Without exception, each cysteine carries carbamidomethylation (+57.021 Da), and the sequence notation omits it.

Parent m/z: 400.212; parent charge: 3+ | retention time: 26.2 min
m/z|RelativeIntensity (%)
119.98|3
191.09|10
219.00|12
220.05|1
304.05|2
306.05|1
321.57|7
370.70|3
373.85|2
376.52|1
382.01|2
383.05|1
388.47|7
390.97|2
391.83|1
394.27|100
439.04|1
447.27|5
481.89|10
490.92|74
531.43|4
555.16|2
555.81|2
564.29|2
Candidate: AFSFKSNLER
Estimated probability: 0.99
Alternatives: none in contention
Mods: none; Molecular formula: C54H83N15O16; Calculated monoisotopic mass: 1197.6142 Da; Intensity explained: 85%; Bond coverage: 3 of 9; Order not fixed by the main ion series: A1-F2, F4-S6, N7-R10
Fragment assignments:
ion	m/z
parent-H2O+++	394.27
y8++	490.92
b2	219.00
a2	191.09
y8-H2O++	481.89
y7++	447.27
y4	531.43
F immonium	119.98

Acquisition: Sample conditions: run type: standard; material: synthetic tryptic peptide pool. Note that the data were acquired on Orbitrap Fusion ETD with CID fragmentation. Fragments were measured at unit resolution, so match them within 0.5 m/z. Material: synthetic peptides.